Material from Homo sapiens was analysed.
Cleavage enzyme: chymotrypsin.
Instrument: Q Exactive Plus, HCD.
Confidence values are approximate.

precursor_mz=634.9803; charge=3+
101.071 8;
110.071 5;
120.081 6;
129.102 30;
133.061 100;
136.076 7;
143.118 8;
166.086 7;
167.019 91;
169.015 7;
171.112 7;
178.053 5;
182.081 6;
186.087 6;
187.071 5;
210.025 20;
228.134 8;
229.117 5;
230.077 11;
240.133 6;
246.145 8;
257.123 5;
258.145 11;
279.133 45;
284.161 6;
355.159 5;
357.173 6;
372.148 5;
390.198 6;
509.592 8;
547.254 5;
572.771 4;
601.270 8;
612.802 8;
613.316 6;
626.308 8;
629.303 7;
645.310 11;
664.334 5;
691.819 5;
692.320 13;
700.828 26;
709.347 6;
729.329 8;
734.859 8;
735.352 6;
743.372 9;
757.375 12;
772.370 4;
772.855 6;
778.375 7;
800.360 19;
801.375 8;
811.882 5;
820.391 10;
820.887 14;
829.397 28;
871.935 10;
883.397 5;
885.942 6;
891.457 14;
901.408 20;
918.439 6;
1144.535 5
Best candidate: NDSQRQATKDAGQISGLN
P(correct): 0.99
Other possibilities: n/a
Monoisotopic mass: 1901.9191 Da
Mass error: -0.0 ppm
Source protein: Stress-70 protein, mitochondrial (HSPA9, P38646)
Location: 198-215
Protein's organism: Homo sapiens
Observed mass: 1901.919 Da
Cleavage: one end was not made by the enzyme
Stretches of unproven order: N1-D2, S3-R5, K9-D10, A11-Q13, S15-G16
Peaks accounted for: 133.061 y1; 246.145 y2; 390.198 y4; 230.077 b2; 601.270 b5; 729.329 b6; 800.360 b7; 901.408 b8; 1144.535 b10; 572.771 b10^2+; 700.828 b13^2+; 757.375 b14^2+; 829.397 b16^2+; 885.942 b17^2+; 228.134 y2-H2O; 229.117 y2-NH3; 883.397 b8-H2O; 691.819 b13-H2O^2+; 692.320 b13-NH3^2+; 820.391 b16-H2O^2+; 820.887 b16-NH3^2+; 772.370 a7; 629.303 prec-NH3^3+; 143.118 int GL-CO; 171.112 int GL; 186.087 int GQ; 187.071 int DA; 240.133 int ISG-H2O; 257.123 int AGQ; 258.145 int ISG; 372.148 int DAGQ; 101.071 immonium Q